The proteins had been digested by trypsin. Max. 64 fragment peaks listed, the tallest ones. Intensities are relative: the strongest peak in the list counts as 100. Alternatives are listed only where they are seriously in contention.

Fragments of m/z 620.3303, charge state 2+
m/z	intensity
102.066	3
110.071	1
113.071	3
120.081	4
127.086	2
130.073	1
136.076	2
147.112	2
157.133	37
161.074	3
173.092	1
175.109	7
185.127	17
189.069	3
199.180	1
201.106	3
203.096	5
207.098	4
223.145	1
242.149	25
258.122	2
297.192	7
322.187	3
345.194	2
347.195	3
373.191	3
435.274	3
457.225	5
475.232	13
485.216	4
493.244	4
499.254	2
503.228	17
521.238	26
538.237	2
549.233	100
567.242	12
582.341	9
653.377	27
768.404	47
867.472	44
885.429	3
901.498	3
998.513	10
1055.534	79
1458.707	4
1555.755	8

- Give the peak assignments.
  * 322.19 = y2 +FR
* 435.27 = y3 +I
* 582.34 = y4 +F
* 653.38 = y5 +A
* 768.40 = y6 +D
* 867.47 = y7 +V
* 998.51 = y8 +M
* 1055.53 = y9 +G
* 185.13 = b2 +AL
* 242.15 = b3 +G
* 373.19 = b4 +M
* 157.13 = a2
* 345.19 = a4
* 161.07 = int. GM-CO
* 189.07 = int. GM
* 120.08 = imm. F

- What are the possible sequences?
  ALGMVDAFIFR - 99%

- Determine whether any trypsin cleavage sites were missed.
  None.

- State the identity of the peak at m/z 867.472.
  Ion y7 is the peak at m/z 867.472: the last 7 residues (VDAFIFR), charge 1+.